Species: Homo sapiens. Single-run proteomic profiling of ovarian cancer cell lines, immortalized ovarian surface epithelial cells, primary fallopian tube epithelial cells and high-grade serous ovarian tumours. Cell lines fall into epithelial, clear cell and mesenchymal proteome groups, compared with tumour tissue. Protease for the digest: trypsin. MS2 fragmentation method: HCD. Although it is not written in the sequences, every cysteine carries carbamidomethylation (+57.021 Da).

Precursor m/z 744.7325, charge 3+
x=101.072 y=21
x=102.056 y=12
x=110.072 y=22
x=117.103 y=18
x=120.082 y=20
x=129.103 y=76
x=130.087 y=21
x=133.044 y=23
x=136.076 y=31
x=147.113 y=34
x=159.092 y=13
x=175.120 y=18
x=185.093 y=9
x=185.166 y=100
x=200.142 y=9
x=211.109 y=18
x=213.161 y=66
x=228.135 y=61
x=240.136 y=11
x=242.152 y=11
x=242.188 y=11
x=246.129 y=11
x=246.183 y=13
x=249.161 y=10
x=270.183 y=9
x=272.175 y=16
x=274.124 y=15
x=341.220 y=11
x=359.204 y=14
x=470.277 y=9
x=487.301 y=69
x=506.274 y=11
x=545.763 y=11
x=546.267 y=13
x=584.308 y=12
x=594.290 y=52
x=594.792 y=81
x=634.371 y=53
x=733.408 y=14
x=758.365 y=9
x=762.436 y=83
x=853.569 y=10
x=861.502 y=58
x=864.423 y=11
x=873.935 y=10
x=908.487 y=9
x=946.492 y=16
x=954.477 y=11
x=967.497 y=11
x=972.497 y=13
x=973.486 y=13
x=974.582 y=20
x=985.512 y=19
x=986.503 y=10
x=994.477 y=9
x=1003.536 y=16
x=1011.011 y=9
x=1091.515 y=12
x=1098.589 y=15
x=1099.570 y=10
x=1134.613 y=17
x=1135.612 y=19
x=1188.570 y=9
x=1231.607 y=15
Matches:
- VQLKQEDGSLCLVQFPSRK (0.99)
Chemical formula: C97H162N28O30S | Share of listed intensity explained: 47% | Protein match: Signal recognition particle 19 kDa protein (SRP19, P09132)
Identified fragments: 101.072 is Imm-Q | 102.056 is Imm-E | 120.082 is Imm-F | 129.103 is y1-18 | 130.087 is y1-17 | 133.044 is Imm-C(cam) | 147.113 is y1 | 200.142 is a2 | 211.109 is b2-17 | 228.135 is b2 | 341.220 is b3 | 470.277 is y4-17 | 487.301 is y4 | 634.371 is y5 | 762.436 is y6 | 861.502 is y7 | 873.935 is y15-17^2 | 946.492 is y16^2 | 967.497 is b9-18 | 974.582 is y8 | 1098.589 is b10 | 1134.613 is y9 | 1135.612 is y9+i